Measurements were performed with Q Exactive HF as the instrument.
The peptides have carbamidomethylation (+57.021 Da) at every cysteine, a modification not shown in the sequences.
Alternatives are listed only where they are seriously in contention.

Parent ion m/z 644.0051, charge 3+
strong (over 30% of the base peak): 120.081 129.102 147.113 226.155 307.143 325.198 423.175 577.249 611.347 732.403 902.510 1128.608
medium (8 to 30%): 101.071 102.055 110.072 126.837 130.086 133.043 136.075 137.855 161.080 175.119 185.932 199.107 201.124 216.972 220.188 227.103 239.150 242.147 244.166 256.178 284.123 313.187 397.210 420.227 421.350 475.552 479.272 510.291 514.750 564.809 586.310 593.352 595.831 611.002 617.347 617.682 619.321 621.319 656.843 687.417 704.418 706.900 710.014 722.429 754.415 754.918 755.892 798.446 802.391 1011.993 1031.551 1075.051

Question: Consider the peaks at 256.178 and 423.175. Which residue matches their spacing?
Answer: Gap 166.997: serine (S) with phosphorylation, residue mass 166.998.

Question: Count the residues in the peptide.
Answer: Number of residues: 17.

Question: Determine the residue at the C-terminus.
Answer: K (lysine).

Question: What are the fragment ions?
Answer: 147.11 -> y1 +K, 307.14 -> y2 +C, 420.23 -> y3 +L, 619.32 -> y5 +AQ, 732.40 -> y6 +L, 902.51 -> y8 +GL, 1031.55 -> y9 +E, 1128.61 -> y10 +P, 564.81 -> y10++, 754.42 -> y14++, 256.18 -> b2 +VR, 423.18 -> b3 +S[Phospho], 577.25 -> b5 +PG, 802.39 -> b7 +PK, 514.75 -> b9++ +PE, 755.89 -> b14++, 129.10 -> y1-H2O, 130.09 -> y1-NH3, 239.15 -> b2-NH3, 120.08 -> b2-NH3++, 325.20 -> b3-H3PO4, 479.27 -> b5-H3PO4, 704.42 -> b7-H3PO4, 706.90 -> b14-H3PO4++, 611.35 -> parent-H3PO4+++, 199.11 -> int(PE-CO), 226.16 -> int(PK), 227.10 -> int(PE), 242.15 -> int(QL), 284.12 -> int(PEG), 313.19 -> int(LAQ), 397.21 -> int(PEGL), 510.29 -> int(PEGLL), 101.07 -> Q immonium, 102.06 -> E immonium, 133.04 -> C(cam) immonium, 754.92 -> y14++ isotope

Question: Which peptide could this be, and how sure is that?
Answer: VRS[Phospho]PGPKPEGLLAQLCK
Posterior probability: 99%

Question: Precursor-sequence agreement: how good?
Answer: The error is +1.4 ppm relative to the theoretical m/z of 644.0042.